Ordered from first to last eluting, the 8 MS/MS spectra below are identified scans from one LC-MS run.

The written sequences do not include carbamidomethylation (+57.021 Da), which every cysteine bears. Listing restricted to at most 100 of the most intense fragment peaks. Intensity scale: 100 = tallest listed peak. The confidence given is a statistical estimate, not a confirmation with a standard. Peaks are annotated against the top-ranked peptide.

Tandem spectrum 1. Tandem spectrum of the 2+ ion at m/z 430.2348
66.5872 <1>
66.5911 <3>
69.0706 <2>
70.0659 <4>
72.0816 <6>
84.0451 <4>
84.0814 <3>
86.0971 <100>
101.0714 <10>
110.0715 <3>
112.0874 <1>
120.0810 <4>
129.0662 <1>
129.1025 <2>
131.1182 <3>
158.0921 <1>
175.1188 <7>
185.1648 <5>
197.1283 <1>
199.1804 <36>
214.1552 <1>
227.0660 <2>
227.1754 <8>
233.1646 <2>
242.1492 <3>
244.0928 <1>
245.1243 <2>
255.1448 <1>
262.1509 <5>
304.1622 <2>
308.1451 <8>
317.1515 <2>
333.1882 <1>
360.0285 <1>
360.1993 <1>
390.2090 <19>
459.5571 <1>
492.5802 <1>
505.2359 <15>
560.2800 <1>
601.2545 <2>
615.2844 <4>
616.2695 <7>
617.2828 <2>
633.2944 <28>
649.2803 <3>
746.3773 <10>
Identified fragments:
- y1, 175.1188
- y2, 262.1509
- y3, 333.1882
- y4, 390.2090
- y5, 505.2359
- y6, 633.2944
- y6++, 317.1515
- y7, 746.3773
- b2, 227.1754
- y1-NH3, 158.0921
- y2-NH3, 245.1243
- y6-H2O, 615.2844
- y6-NH3, 616.2695
- y6-H2O++, 308.1451
- a2, 199.1804
- int GA, 129.0662
- int LQ-CO, 214.1552
- int LQ, 242.1492
- int QD, 244.0928
- Q-NH3 immonium, 84.0451
- L/I immonium, 86.0971
- Q immonium, 101.0714
- R-NH3 immonium, 112.0874
ID: ILQDGASR - high, 99%
Calculated mass: 858.4559 Da
Bonds covered: 7 of 7
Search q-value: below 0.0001
Protein: Tryptophan--tRNA ligase (trpS, Q1D5P9)
Precursor neutral mass: 858.455 Da

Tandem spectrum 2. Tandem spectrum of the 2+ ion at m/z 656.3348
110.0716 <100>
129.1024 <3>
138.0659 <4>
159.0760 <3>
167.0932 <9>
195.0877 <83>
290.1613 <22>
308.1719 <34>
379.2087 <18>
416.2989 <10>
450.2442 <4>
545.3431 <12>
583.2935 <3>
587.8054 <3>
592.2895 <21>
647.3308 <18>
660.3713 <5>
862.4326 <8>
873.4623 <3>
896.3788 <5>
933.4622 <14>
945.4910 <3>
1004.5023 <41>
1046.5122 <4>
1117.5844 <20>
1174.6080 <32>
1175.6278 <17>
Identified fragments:
- y3, 416.2989
- y4, 545.3431
- y5, 660.3713
- y7, 862.4326
- y8, 933.4622
- y9, 1004.5023
- y10, 1117.5844
- y11, 1174.6080
- y11++, 587.8054
- b2, 195.0877
- b3, 308.1719
- b4, 379.2087
- b5, 450.2442
- b9, 896.3788
- b11++, 583.2935
- y1-H2O, 129.1024
- b3-H2O, 290.1613
- a2, 167.0932
- precursor-H2O++, 647.3308
- int AS, 159.0760
- H immonium, 110.0716
ID: HGIAASDDELRK - high, 99%
Calculated mass: 1310.6579 Da
Bonds covered: 9 of 11
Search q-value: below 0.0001
Protein: Periplasmic chaperone PpiD (MXAN_2644, Q1D910)
Precursor neutral mass: 1310.655 Da

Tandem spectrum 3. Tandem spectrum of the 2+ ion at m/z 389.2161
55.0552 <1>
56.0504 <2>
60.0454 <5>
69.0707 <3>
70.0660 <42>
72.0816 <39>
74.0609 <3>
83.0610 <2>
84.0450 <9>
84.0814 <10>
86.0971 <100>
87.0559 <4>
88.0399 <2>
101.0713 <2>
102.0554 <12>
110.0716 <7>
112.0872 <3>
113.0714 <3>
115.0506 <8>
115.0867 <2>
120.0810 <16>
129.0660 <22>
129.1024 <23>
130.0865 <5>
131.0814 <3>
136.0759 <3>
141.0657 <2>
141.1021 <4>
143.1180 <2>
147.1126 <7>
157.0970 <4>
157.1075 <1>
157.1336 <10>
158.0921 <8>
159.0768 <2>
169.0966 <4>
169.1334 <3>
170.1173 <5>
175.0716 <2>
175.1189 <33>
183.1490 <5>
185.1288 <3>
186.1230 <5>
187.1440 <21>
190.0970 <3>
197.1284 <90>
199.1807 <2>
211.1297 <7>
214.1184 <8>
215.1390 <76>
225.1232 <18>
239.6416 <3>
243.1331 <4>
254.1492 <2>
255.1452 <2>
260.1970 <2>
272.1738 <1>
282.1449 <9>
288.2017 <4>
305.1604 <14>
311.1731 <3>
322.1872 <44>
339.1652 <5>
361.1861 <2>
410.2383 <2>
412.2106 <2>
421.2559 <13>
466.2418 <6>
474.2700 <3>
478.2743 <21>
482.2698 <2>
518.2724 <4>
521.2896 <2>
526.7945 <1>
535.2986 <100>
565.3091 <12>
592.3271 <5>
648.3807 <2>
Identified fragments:
- y1, 175.1189
- y2, 322.1872
- y3, 421.2559
- y4, 478.2743
- y4++, 239.6416
- y5, 535.2986
- y6, 648.3807
- b2, 243.1331
- y1-H2O, 157.1075
- y1-NH3, 158.0921
- y2-NH3, 305.1604
- y5-NH3, 518.2724
- b2-H2O, 225.1232
- b3-H2O, 282.1449
- b4-H2O, 339.1652
- a1, 102.0554
- a2, 215.1390
- int GG-CO, 87.0559
- int GG, 115.0506
- int GV-CO, 129.1024
- int GV, 157.0970
- int GGV, 214.1184
- int GGVF, 361.1861
- V immonium, 72.0816
- E-H2O immonium, 84.0450
- L/I immonium, 86.0971
- R-NH3 immonium, 112.0872
- F immonium, 120.0810
ID: EIGGVFR - high, 99%
Calculated mass: 776.4181 Da
Bonds covered: 6 of 6
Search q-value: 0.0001
Precursor neutral mass: 776.418 Da

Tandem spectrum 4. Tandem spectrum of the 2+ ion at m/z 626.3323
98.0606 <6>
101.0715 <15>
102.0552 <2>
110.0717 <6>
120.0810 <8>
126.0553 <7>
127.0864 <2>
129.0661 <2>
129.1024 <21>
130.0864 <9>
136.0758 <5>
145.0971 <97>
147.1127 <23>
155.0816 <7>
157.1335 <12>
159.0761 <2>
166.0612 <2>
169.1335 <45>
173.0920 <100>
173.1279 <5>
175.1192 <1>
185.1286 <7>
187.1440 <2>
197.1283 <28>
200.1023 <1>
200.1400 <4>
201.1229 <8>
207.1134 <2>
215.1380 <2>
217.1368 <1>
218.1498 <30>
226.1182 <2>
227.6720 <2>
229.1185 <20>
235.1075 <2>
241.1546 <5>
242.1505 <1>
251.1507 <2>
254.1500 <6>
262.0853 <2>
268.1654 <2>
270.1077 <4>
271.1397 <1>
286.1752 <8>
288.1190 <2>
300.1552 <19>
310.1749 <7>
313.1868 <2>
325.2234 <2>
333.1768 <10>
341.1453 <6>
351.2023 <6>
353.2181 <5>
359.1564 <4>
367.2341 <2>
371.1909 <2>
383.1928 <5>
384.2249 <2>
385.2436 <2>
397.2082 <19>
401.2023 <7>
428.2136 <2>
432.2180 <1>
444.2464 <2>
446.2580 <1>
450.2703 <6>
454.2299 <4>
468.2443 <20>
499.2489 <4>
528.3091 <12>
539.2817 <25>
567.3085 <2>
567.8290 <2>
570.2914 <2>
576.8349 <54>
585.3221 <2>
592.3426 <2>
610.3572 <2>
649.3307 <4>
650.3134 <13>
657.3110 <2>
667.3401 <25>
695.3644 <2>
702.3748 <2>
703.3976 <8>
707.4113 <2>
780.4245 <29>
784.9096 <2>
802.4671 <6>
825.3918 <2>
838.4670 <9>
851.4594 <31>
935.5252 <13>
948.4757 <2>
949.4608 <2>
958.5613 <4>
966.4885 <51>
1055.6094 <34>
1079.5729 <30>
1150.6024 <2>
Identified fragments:
- y1, 147.1127
- y2, 310.1749
- y3, 397.2082
- y4, 468.2443
- y5, 539.2817
- y6, 667.3401
- y7, 780.4245
- y8, 851.4594
- y9, 966.4885
- y10, 1079.5729
- y11, 1150.6024
- b2, 173.0920
- b3, 286.1752
- b4, 401.2023
- b6, 585.3221
- y1-H2O, 129.1024
- y1-NH3, 130.0864
- y6-H2O, 649.3307
- y6-NH3, 650.3134
- y9-H2O, 948.4757
- y9-NH3, 949.4608
- b2-H2O, 155.0816
- b3-H2O, 268.1654
- b4-H2O, 383.1928
- b5-H2O, 454.2299
- b6-H2O, 567.3085
- b7-H2O, 695.3644
- a2, 145.0971
- int AL-CO, 157.1335
- int AS, 159.0761
- int AL, 185.1286
- int QA, 200.1023
- int LD-CO, 201.1229
- int LD, 229.1185
- int LQ, 242.1505
- int QAA, 271.1397
- int ALD, 300.1552
- int ALQ, 313.1868
- int ALDA, 371.1909
- int ALQA, 384.2249
- int DALQ, 428.2136
- Q immonium, 101.0715
- Y immonium, 136.0758
ID: TALDALQAASYK - high, 99%
Calculated mass: 1250.6507 Da
Bonds covered: 11 of 11
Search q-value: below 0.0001
Protein: Chaperone protein DnaK (dnaK, Q1D7I0)
Precursor neutral mass: 1250.650 Da

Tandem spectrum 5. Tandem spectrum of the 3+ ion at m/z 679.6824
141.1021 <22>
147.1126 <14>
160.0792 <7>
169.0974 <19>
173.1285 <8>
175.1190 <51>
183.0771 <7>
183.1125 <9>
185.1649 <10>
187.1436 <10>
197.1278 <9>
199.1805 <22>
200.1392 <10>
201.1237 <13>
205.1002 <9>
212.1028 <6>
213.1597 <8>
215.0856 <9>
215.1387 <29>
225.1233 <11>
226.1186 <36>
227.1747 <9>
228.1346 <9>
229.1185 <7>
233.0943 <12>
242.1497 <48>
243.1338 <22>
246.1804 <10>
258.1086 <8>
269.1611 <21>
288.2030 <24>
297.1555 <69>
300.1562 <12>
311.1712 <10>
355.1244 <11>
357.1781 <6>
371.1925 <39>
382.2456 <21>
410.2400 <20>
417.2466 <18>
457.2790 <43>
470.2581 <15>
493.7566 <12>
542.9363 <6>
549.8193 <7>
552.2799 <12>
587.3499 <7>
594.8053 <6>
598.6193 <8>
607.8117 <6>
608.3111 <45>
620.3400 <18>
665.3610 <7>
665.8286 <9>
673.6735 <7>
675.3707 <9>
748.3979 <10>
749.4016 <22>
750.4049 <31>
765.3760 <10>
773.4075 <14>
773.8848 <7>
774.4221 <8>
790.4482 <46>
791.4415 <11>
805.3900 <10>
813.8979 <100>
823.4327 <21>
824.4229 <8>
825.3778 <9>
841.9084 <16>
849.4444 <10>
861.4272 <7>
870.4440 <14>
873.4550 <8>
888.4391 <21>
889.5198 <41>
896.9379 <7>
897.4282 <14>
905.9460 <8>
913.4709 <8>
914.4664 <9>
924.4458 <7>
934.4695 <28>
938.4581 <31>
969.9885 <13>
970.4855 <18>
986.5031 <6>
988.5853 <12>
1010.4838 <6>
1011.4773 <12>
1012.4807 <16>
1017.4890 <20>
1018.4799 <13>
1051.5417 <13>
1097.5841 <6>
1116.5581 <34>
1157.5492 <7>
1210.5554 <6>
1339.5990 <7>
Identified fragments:
- y1, 175.1190
- y4, 552.2799
- y5, 665.3610
- y7, 823.4327
- y8, 938.4581
- y9, 1051.5417
- y10++, 594.8053
- y14++, 841.9084
- y15++, 905.9460
- b2, 227.1747
- b5++, 311.1712
- b7, 849.4444
- b8, 986.5031
- b8++, 493.7566
- b10++, 607.8117
- y6-H2O, 748.3979
- y15-H2O++, 896.9379
- y15-NH3++, 897.4282
- a2, 199.1805
- precursor-H2O+++, 673.6735
ID: ILQHELDHLDGTLYVDR - high, 99%
Calculated mass: 2036.0327 Da
Bonds covered: 10 of 16
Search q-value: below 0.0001
Protein: Peptide deformylase (def, Q1D6Y1)
Precursor neutral mass: 2036.025 Da
Probably co-isolated: IEQVVGLYPNVK, 2+, precursor 679.89. Ions: y1 147.1126, b2 243.1338, y2 246.1804, b3 371.1925, y4 457.2790, b4 470.2581, y5 620.3400, y7 790.4482, y8 889.5198, y9 988.5853

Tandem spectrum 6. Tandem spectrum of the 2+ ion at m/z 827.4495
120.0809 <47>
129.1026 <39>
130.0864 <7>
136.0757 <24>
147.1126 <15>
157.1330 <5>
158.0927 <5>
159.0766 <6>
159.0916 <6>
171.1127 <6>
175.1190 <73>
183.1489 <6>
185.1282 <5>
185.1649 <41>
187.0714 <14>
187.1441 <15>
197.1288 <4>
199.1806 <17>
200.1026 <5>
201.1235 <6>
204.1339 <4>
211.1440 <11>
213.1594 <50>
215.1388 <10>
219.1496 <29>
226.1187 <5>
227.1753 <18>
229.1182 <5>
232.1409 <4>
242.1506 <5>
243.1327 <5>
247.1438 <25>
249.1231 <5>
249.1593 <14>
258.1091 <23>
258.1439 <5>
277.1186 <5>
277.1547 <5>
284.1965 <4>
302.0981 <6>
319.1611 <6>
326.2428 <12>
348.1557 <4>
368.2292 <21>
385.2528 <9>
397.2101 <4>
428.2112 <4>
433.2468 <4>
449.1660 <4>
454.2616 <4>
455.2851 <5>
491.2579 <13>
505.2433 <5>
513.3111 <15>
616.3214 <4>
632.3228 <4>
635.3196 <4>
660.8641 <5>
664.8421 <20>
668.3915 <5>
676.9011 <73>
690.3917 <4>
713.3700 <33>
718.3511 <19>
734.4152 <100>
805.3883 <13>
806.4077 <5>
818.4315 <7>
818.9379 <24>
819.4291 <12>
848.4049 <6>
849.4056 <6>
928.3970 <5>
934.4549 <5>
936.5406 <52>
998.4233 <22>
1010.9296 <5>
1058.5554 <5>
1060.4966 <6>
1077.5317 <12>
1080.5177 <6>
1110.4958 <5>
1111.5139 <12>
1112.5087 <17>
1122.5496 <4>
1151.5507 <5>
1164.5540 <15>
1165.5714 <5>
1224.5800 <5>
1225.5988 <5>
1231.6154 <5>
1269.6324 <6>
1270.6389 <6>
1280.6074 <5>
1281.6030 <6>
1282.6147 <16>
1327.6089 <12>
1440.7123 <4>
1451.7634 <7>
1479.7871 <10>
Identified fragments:
- y1, 175.1190
- y3, 385.2528
- y8, 936.5406
- y11++, 676.9011
- y12++, 734.4152
- b2, 187.0714
- b3, 302.0981
- b4, 449.1660
- b6, 718.3511
- b9++, 505.2433
- b11, 1269.6324
- b11++, 635.3196
- b13, 1479.7871
- y1-NH3, 158.0927
- y3-NH3, 368.2292
- y11-NH3++, 668.3915
- a2, 159.0766
- precursor-H2O++, 818.4315
- precursor-NH3++, 818.9379
- F immonium, 120.0809
- b11 13C, 1270.6389
ID: ADDFLRPGHIFPLR - high, 99%
Calculated mass: 1652.8787 Da
Bonds covered: 7 of 13
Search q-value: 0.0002
Protein: 3,4-dihydroxy-2-butanone 4-phosphate synthase (ribBA, Q1D6W6)
Precursor neutral mass: 1652.884 Da

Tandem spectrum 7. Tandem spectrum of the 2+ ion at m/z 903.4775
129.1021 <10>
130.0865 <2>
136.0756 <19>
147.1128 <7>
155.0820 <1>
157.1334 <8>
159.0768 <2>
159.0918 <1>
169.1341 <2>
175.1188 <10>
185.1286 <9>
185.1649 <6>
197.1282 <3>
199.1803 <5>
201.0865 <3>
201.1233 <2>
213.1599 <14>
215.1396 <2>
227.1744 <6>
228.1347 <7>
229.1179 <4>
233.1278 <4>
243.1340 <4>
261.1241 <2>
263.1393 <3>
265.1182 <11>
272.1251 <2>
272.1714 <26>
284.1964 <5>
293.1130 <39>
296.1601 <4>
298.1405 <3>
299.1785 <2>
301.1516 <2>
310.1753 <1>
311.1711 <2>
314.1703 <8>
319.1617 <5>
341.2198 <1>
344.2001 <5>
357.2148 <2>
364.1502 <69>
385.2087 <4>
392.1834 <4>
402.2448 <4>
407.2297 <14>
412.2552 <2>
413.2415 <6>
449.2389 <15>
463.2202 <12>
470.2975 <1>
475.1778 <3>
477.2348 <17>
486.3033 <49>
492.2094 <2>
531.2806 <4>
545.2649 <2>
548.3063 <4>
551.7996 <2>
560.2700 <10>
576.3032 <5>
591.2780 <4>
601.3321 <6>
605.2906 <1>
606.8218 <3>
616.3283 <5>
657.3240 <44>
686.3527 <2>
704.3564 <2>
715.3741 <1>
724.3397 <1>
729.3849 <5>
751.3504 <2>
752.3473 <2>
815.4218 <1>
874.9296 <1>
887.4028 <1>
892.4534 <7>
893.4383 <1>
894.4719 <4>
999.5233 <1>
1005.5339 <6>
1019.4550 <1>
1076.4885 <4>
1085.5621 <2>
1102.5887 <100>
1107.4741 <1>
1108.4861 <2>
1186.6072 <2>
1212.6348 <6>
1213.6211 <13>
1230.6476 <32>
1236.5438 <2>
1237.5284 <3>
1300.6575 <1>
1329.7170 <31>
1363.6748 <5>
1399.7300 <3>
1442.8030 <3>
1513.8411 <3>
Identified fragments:
- y1, 175.1188
- y4, 486.3033
- y5, 601.3321
- y6, 729.3849
- y7, 892.4534
- y8, 1005.5339
- y9, 1102.5887
- y9++, 551.7996
- y10, 1230.6476
- y11, 1329.7170
- y12, 1442.8030
- y13, 1513.8411
- b2, 293.1130
- b3, 364.1502
- b4, 477.2348
- b5, 576.3032
- b6, 704.3564
- y9-NH3, 1085.5621
- y10-H2O, 1212.6348
- y10-NH3, 1213.6211
- y10-H2O++, 606.8218
- b6-H2O, 686.3527
- a2, 265.1182
- a4, 449.2389
- a5, 548.3063
- precursor-H2O++, 894.4719
- int AI-CO, 157.1334
- int AI, 185.1286
- int IV-CO, 185.1649
- int IT-H2O, 197.1282
- int EA, 201.0865
- int IV, 213.1599
- int IT, 215.1396
- int VQ, 228.1347
- int AIV, 284.1964
- int EAI-H2O, 296.1601
- int EAI, 314.1703
- int IVQ, 341.2198
- int AIVQ, 412.2552
- int EAIV, 413.2415
- Y immonium, 136.0756
ID: YEAIVQPLYQDPITR - high, 99%
Calculated mass: 1804.9359 Da
Bonds covered: 11 of 14
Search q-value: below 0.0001
Protein: Organic solvent tolerance protein (MXAN_2708, Q1D8U8)
Precursor neutral mass: 1804.940 Da

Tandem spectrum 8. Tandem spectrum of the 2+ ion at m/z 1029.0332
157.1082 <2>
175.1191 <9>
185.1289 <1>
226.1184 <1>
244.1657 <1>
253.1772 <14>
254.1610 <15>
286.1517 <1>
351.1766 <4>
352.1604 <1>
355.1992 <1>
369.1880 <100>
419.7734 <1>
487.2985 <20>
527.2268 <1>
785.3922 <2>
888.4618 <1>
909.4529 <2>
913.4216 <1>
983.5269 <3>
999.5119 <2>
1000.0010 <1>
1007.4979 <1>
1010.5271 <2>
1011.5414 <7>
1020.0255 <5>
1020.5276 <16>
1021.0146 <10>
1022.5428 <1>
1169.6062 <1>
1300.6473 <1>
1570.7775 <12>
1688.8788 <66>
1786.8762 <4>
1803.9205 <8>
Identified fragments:
- y1, 175.1191
- y4, 487.2985
- y9, 888.4618
- y16, 1688.8788
- y17, 1803.9205
- b2, 254.1610
- b3, 369.1880
- b8, 909.4529
- b9, 1022.5428
- b10, 1169.6062
- b15, 1570.7775
- y1-H2O, 157.1082
- y2-NH3, 286.1517
- y17-NH3, 1786.8762
- b3-H2O, 351.1766
- b3-NH3, 352.1604
- precursor-H2O++, 1020.0255
- precursor-NH3++, 1020.5276
- int AL, 185.1289
ID: RPDPCALVLFGATGDLAQR - fairly high, 90%
Calculated mass: 2056.0524 Da
Bonds covered: 7 of 18
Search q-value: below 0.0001
Protein: Glucose-6-phosphate 1-dehydrogenase (zwf, Q1DDQ9)
Precursor neutral mass: 2056.052 Da

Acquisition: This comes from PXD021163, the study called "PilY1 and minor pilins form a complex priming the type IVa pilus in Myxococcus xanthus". The sample was obtained from Myxococcus xanthus DK 1622. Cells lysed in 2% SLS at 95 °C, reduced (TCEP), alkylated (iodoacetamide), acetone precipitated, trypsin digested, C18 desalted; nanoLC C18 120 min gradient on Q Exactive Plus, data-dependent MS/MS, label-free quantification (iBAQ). Recorded for this sample: strain: DK1622 derivative. The peptides come from proteins digested with trypsin.